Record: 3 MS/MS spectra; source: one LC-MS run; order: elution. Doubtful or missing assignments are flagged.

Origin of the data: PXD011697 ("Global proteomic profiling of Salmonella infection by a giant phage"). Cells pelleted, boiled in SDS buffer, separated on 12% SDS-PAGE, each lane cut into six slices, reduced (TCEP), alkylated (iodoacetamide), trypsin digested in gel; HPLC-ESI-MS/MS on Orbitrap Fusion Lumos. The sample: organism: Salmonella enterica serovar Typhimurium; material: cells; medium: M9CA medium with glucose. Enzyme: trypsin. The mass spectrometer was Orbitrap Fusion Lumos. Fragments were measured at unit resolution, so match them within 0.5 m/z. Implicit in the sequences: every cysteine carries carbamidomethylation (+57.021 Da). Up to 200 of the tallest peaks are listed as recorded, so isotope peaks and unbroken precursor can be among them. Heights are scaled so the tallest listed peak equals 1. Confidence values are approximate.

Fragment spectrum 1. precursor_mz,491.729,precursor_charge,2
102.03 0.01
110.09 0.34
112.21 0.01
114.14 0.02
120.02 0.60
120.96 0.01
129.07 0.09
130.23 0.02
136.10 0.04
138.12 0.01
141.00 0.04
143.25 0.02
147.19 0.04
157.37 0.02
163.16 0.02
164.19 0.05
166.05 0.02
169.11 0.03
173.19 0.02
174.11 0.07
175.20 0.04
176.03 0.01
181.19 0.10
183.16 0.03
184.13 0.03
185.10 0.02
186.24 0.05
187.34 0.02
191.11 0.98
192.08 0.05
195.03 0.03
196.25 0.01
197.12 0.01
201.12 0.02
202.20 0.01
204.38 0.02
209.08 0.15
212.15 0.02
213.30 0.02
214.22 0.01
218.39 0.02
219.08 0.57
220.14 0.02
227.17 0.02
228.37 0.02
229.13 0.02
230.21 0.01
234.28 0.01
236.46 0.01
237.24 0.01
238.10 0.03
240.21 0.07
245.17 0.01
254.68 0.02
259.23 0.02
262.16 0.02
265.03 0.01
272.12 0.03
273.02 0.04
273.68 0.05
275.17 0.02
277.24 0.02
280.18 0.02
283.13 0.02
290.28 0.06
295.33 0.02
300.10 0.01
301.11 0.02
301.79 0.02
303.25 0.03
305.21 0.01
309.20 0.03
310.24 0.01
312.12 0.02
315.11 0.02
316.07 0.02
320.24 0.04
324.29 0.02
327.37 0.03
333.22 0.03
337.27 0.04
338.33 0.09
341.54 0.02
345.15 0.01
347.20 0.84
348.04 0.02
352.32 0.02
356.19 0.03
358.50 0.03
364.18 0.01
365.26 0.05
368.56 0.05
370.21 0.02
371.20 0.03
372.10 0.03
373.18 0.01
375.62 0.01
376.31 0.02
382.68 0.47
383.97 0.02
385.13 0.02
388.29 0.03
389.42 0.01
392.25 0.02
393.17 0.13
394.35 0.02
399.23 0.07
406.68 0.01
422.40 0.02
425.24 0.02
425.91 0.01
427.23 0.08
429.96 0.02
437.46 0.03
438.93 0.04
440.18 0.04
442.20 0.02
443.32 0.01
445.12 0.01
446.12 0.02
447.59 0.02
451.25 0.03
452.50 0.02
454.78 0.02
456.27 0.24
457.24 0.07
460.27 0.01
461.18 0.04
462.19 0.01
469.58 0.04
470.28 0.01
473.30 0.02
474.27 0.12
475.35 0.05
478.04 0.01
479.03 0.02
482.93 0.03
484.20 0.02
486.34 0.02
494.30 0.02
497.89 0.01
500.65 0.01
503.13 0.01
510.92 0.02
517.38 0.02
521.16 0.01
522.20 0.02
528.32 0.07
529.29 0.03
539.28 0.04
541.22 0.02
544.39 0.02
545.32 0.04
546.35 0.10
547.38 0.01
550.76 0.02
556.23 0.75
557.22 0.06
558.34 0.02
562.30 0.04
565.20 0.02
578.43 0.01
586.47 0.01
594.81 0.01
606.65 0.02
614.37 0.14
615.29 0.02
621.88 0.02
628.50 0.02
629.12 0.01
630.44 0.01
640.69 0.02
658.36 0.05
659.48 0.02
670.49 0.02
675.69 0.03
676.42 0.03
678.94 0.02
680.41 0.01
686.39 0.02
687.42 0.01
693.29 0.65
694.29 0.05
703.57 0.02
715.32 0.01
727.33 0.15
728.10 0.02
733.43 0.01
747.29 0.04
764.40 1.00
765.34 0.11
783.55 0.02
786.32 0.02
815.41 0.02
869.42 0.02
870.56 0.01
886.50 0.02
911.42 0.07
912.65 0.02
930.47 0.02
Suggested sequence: AFAHYRW(+31.99) [probable]
Modifications: dioxidation on W7
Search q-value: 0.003
Matched peaks: 393.17 (y2); 556.23 (y3); 693.29 (y4); 347.20 (y4(2+)); 764.40 (y5); 382.68 (y5(2+)); 911.42 (y6); 456.27 (y6(2+)); 219.08 (b2); 427.23 (b4); 747.29 (y5-NH3); 201.12 (b2-H2O); 272.12 (b3-H2O); 191.11 (a2); 110.09 (H immonium); 120.02 (F immonium); 136.10 (Y immonium); 394.35 (y2+i); 557.22 (y3+i); 694.29 (y4+i); 765.34 (y5+i)

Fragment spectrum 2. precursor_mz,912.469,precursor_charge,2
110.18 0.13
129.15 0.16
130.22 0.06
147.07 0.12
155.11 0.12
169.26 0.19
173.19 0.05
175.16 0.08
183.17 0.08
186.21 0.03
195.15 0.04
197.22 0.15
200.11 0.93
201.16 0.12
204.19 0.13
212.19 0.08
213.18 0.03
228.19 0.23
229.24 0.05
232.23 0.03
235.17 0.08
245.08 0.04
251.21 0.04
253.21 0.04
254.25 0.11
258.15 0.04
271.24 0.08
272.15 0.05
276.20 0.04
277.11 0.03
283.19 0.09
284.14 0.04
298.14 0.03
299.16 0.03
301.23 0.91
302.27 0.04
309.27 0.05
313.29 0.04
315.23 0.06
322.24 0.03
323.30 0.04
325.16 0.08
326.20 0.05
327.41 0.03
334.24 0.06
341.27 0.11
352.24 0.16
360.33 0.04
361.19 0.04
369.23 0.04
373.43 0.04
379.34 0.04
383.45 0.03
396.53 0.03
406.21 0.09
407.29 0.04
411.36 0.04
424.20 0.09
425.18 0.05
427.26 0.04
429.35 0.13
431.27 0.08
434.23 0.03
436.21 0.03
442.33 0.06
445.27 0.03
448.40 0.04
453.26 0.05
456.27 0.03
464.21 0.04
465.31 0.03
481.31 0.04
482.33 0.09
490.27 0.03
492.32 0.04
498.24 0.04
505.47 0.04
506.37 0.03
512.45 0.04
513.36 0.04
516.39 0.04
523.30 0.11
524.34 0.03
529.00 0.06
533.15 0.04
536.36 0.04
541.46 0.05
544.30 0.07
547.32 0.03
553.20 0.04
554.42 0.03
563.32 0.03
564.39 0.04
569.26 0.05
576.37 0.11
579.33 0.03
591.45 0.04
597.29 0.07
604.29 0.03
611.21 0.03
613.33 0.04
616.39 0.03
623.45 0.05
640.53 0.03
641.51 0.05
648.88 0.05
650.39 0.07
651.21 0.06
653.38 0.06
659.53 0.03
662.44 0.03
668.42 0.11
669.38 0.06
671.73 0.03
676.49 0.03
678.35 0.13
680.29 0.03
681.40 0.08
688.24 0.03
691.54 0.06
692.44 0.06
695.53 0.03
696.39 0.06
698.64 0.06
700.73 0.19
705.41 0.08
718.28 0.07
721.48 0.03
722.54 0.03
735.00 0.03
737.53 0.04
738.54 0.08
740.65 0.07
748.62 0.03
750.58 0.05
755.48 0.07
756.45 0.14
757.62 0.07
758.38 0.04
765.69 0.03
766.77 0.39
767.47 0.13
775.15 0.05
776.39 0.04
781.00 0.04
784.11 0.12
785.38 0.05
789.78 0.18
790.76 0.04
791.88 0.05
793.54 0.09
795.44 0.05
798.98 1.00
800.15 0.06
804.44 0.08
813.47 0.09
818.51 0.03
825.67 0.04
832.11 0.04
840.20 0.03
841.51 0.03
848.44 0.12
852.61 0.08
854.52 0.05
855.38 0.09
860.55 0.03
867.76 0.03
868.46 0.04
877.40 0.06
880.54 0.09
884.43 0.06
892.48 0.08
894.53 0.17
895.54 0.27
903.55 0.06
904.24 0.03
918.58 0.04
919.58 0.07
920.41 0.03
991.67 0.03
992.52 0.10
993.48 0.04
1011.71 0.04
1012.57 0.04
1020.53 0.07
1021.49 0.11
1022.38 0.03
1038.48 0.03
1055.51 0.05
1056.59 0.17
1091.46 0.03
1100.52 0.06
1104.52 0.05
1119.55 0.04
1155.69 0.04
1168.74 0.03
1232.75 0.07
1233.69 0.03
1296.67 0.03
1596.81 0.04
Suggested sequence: NIPVGSTVHN(+0.98)VEM(+15.99)KPGK [confident]
Modifications: deamidation on N10 and oxidation on M13
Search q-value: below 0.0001
Matched peaks: 147.07 (y1); 204.19 (y2); 301.23 (y3); 429.35 (y4); 576.37 (y5); 705.41 (y6); 804.44 (y7); 919.58 (y8); 1056.59 (y9); 1155.69 (y10); 1596.81 (y15); 798.98 (y15(2+)); 228.19 (b2); 325.16 (b3); 424.20 (b4); 481.31 (b5); 1020.53 (b10); 1119.55 (b11); 129.15 (y1-H2O); 186.21 (y2-H2O); 283.19 (y3-H2O); 411.36 (y4-H2O); 406.21 (b4-H2O); 464.21 (b5-NH3); 200.11 (a2); 641.51 (a7); 992.52 (a10); 110.18 (H immonium); 920.41 (y8+i)

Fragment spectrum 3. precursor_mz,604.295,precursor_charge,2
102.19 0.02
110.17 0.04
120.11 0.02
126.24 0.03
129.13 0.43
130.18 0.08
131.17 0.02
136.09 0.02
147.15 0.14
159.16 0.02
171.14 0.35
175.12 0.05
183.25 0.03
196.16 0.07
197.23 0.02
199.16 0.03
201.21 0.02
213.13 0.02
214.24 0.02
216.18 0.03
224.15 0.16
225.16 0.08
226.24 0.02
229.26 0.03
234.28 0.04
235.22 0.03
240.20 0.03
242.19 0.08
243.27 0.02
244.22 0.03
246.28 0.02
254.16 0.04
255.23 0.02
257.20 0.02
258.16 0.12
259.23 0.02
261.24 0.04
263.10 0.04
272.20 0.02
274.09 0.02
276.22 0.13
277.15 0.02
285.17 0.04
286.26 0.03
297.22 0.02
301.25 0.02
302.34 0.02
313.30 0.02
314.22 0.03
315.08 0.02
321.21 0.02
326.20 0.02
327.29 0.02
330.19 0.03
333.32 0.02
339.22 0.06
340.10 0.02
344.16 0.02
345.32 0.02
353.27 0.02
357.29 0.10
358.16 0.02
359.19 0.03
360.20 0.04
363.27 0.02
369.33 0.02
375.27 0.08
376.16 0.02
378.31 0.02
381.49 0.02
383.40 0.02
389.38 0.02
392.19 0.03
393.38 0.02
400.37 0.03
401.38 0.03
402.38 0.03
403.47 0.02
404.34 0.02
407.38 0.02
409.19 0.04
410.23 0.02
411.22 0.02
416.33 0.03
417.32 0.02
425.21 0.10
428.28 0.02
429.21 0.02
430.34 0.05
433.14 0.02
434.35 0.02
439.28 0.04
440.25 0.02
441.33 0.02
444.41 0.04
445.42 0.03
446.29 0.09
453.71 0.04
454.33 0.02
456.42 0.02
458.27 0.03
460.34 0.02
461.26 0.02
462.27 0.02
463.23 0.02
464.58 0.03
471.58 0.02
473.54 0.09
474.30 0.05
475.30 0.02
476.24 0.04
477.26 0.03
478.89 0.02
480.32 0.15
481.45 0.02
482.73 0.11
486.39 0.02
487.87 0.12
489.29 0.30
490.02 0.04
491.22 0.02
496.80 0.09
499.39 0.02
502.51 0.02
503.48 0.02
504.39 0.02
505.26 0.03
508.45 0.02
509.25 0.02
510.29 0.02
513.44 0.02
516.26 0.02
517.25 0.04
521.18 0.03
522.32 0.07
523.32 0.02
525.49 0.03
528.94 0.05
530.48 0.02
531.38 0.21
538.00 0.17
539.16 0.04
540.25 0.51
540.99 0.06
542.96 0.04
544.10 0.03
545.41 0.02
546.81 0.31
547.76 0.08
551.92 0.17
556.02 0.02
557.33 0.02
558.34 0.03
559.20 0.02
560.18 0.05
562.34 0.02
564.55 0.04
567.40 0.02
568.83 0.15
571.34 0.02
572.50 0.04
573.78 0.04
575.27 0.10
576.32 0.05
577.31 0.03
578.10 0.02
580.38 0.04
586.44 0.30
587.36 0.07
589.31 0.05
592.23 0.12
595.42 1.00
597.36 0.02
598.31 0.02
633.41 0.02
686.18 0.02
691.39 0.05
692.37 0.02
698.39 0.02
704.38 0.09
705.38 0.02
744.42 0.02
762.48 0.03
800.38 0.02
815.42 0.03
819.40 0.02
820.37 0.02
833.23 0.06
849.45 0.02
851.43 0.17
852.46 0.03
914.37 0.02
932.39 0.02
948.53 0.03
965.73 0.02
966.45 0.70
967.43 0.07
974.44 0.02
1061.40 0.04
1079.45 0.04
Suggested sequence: (+42.01)-AKDFEEAVEK [likely]
Matched peaks: 147.15 (y1); 276.22 (y2); 375.27 (y3); 446.29 (y4); 575.27 (y5); 704.38 (y6); 851.43 (y7); 966.45 (y8); 242.19 (b2); 357.29 (b3); 633.41 (b5); 932.39 (b8); 531.38 (b9(2+)); 129.13 (y1-H2O); 258.16 (y2-H2O); 428.28 (y4-H2O); 557.33 (y5-H2O); 558.34 (y5-NH3); 224.15 (b2-H2O); 339.22 (b3-H2O); 815.42 (b7-H2O); 476.24 (a4); 595.42 (p-H2O(2+)); 120.11 (F immonium); 376.16 (y3+i); 576.32 (y5+i); 705.38 (y6+i); 852.46 (y7+i); 967.43 (y8+i)